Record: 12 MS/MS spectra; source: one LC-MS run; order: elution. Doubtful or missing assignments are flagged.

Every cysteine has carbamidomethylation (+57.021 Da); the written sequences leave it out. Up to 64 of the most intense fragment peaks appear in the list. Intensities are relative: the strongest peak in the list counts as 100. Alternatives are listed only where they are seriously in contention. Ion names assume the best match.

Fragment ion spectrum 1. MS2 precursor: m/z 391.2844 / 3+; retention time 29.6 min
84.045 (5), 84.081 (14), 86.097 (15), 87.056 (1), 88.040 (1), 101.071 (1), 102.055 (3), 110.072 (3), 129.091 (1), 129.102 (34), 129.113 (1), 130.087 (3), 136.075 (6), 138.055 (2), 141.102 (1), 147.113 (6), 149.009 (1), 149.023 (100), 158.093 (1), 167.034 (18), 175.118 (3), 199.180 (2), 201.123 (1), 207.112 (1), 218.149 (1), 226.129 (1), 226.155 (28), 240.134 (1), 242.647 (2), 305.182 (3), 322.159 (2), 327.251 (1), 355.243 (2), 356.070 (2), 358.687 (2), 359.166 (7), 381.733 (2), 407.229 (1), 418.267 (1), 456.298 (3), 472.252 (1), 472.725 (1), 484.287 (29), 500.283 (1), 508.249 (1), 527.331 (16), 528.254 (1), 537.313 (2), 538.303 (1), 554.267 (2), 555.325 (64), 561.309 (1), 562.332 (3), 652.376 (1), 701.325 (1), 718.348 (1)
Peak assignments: no ion series assigned
Peptide call: no peptide assigned
Observed mass: 1170.831 Da

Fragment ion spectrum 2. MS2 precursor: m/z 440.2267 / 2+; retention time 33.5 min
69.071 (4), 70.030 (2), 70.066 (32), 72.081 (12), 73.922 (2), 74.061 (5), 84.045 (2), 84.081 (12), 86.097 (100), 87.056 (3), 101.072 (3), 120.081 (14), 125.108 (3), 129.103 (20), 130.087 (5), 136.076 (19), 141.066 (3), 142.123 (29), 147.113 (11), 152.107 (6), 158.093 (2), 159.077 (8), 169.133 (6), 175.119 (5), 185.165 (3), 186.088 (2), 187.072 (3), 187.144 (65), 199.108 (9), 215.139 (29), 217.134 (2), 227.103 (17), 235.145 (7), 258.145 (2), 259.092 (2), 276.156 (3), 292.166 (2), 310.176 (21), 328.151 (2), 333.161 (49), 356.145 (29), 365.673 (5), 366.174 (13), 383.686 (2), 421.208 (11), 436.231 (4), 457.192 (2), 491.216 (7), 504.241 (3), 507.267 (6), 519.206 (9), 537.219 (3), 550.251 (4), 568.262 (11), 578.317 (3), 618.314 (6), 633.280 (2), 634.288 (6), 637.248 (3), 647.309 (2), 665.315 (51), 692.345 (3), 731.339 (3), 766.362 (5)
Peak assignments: imm. P (70.07), imm. T (74.06), imm. E-18 (84.05), imm. K-17 (84.08), imm. L/I (86.10), y1-18 (129.10), y1-17 (130.09), imm. Y (136.08), y1 (147.11), a2 (187.14), int(TP) (199.11), b2 (215.14), int(PE) (227.10), int(EE) (259.09), y2-18 (292.17), y2 (310.18), int(TPE) (328.15), y5^2 (333.16), int(PEE) (356.15), y6^2 (383.69), y3-18 (421.21), int(TPEE) (457.19), int(PEEY) (519.21), y4-18 (550.25), y4 (568.26), y5-18 (647.31), y5 (665.32), y6 (766.36)
Peptide call: ITPEEYK
Estimated confidence: moderate
Observed mass: 878.439 Da

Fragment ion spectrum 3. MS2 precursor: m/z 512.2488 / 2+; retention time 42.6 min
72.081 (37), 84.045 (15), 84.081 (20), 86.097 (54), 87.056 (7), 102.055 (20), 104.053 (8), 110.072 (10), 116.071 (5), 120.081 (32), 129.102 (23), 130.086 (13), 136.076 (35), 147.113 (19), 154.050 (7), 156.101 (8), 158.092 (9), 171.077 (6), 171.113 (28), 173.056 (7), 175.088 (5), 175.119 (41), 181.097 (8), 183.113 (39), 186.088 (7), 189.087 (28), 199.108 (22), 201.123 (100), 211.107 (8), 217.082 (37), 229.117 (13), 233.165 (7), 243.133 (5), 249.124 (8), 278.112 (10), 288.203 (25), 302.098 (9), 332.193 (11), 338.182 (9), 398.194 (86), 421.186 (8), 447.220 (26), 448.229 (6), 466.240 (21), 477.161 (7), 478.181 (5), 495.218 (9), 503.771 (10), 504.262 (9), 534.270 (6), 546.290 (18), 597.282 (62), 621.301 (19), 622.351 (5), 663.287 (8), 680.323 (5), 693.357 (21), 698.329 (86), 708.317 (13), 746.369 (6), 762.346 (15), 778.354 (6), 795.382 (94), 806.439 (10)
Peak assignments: no ion series assigned
Peptide call: not identified
Observed mass: 1022.483 Da

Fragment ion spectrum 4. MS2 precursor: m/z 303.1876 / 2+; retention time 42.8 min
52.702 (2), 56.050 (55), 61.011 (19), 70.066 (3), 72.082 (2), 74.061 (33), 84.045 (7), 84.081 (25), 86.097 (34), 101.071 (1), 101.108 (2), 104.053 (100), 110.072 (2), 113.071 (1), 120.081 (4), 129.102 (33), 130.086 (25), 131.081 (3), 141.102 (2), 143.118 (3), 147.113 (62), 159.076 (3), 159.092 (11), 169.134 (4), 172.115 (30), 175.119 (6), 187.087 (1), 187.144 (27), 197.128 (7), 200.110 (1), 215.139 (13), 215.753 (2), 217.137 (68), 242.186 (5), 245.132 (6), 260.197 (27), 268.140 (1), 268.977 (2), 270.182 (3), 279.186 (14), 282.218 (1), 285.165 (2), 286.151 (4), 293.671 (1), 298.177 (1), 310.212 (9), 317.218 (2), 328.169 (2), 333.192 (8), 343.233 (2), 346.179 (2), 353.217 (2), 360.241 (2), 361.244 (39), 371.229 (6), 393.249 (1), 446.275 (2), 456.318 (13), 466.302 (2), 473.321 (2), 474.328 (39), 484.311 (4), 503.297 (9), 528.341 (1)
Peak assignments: no ion series assigned
Peptide call: unknown
Observed mass: 604.361 Da

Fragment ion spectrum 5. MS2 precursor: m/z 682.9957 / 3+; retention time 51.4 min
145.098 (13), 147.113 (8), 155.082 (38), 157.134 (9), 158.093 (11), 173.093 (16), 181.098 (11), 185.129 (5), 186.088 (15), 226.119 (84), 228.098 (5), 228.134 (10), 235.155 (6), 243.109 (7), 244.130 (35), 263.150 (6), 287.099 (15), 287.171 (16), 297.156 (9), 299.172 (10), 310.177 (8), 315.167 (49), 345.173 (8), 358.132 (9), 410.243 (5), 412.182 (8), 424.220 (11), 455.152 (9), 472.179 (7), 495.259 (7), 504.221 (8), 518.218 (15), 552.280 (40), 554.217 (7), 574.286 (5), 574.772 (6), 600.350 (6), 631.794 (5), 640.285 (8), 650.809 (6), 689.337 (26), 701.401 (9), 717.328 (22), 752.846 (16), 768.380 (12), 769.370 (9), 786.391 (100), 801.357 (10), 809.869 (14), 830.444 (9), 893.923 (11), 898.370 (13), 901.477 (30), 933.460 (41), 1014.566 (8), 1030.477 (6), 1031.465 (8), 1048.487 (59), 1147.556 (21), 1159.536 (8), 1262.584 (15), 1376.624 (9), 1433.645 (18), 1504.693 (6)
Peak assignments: no ion series assigned
Peptide call: unidentified
Observed mass: 2045.965 Da

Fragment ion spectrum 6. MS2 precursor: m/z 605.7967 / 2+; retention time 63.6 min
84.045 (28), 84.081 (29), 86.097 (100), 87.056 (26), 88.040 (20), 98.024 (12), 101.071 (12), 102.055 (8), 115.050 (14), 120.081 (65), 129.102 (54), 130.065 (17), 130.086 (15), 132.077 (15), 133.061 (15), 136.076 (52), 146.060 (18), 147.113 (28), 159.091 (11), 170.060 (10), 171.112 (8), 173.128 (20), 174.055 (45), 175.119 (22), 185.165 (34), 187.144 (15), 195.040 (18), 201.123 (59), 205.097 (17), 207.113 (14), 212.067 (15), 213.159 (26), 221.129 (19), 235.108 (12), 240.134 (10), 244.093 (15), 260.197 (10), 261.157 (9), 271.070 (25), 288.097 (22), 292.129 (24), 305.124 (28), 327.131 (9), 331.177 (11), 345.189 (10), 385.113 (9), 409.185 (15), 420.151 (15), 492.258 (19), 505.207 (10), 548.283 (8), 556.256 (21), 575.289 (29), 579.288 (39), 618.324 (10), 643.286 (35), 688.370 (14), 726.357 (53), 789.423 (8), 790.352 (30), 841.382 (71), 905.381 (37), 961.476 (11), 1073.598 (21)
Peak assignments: a1 (84.05), imm. L/I (86.10), imm. N (87.06), imm. Q (101.07), imm. F (120.08), imm. Y (136.08), y1 (175.12), b4-18 (505.21), y5 (575.29), y6 (688.37), y7 (789.42)
Peptide call: [Gln->pyro-Glu]-QYFTINANTR
Estimated confidence: low
Observed mass: 1209.579 Da

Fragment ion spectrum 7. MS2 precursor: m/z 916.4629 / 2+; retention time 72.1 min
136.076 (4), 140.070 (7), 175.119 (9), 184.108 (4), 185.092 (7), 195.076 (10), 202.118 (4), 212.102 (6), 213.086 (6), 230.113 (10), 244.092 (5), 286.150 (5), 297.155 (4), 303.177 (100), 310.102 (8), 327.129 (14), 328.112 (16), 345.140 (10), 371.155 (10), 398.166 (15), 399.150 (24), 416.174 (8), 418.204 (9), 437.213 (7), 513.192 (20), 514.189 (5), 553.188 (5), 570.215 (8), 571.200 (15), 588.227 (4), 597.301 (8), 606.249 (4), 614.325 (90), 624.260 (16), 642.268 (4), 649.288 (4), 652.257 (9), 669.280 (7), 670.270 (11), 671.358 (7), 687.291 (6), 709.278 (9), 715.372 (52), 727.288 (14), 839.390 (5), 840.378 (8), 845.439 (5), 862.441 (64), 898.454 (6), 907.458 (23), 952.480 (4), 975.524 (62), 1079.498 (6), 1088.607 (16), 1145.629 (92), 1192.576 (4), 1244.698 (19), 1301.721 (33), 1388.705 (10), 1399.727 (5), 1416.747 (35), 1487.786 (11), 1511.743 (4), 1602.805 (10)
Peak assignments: no ion series assigned
Peptide call: none found
Observed mass: 1830.911 Da

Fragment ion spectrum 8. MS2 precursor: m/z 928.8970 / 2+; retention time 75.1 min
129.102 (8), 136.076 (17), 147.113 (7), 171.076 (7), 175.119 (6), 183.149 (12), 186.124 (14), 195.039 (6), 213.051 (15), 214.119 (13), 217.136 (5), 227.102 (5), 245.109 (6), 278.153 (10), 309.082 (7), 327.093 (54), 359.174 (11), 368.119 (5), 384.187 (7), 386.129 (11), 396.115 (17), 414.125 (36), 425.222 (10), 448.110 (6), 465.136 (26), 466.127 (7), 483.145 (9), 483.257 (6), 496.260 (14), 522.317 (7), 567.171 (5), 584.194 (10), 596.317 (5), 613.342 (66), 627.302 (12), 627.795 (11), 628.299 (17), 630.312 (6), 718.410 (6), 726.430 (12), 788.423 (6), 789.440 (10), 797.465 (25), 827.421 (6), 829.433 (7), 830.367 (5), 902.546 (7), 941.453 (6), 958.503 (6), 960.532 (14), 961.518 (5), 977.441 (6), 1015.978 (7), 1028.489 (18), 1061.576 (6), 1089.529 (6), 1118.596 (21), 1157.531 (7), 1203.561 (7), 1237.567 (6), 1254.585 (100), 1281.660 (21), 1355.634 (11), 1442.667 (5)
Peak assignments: no ion series assigned
Peptide call: not identified
Observed mass: 1855.779 Da

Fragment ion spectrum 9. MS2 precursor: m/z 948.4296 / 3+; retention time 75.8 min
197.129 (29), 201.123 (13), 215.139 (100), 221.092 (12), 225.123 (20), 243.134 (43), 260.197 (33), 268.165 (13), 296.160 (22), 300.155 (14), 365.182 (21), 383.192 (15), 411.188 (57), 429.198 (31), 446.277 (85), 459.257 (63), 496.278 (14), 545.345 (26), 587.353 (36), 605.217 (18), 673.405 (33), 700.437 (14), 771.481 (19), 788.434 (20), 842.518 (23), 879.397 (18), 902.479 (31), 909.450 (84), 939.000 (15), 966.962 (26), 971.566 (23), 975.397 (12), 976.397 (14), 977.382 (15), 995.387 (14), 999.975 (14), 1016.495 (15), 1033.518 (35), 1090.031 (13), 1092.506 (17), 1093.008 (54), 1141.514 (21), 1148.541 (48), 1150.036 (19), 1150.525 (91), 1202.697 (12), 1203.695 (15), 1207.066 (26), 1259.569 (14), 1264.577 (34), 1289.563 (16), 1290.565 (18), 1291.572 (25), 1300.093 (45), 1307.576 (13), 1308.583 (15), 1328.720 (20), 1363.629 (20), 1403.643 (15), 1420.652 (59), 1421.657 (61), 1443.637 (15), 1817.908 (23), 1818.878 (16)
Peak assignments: no ion series assigned
Peptide call: not identified
Observed mass: 2842.267 Da

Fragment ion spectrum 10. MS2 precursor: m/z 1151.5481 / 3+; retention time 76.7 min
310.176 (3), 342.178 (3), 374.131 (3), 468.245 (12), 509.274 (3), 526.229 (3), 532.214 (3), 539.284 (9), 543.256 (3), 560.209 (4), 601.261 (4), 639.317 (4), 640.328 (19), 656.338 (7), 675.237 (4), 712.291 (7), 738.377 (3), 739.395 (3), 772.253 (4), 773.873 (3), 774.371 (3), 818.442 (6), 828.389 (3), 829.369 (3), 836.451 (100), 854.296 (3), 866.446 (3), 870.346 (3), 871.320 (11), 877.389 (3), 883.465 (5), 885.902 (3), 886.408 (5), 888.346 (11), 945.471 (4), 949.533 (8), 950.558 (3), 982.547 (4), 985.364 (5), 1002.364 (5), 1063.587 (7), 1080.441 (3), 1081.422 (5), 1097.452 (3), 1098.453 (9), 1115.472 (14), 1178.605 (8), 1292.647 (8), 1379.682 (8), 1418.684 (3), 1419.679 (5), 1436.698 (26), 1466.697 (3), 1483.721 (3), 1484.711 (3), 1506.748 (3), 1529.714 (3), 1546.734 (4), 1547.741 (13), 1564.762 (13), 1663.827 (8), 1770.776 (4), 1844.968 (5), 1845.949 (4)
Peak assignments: no ion series assigned
Peptide call: none found
Observed mass: 3451.622 Da

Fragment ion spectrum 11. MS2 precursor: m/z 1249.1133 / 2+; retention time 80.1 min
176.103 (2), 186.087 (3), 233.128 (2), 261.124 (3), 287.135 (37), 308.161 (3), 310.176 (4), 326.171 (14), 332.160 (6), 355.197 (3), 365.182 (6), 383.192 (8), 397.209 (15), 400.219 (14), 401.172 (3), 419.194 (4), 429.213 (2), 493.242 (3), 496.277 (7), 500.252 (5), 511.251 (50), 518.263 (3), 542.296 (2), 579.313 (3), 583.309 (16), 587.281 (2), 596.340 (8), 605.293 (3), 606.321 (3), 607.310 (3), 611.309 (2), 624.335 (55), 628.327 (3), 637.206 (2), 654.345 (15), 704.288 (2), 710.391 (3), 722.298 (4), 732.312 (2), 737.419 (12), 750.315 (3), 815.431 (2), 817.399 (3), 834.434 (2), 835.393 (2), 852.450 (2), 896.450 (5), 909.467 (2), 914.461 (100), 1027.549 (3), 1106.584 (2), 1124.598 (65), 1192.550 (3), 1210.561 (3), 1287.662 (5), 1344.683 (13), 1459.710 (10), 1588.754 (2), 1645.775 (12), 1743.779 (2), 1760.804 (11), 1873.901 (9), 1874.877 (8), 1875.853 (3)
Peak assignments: no ion series assigned
Peptide call: not identified
Observed mass: 2496.212 Da

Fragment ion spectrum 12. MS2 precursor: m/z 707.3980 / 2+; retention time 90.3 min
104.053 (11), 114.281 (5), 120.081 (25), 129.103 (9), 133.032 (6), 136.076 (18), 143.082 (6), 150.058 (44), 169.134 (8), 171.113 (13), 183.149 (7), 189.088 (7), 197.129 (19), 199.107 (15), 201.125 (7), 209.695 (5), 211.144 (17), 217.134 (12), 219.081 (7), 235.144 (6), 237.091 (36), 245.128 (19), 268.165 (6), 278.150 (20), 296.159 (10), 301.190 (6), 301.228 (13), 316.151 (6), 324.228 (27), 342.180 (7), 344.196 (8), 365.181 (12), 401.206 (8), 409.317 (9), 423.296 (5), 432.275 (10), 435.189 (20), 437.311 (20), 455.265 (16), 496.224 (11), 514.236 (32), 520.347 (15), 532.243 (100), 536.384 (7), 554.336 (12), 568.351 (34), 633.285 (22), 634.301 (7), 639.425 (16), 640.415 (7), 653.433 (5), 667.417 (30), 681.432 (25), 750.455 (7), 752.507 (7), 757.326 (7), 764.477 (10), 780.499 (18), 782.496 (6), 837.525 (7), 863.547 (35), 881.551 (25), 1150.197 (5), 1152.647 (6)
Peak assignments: no ion series assigned
Peptide call: unknown
Observed mass: 1412.781 Da

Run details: Taxonomy: Segatella baroniae B14. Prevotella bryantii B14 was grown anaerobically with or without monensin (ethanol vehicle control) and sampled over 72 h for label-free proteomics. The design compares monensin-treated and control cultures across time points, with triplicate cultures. For digestion, trypsin was used. These are HCD spectra acquired on Q Exactive HF.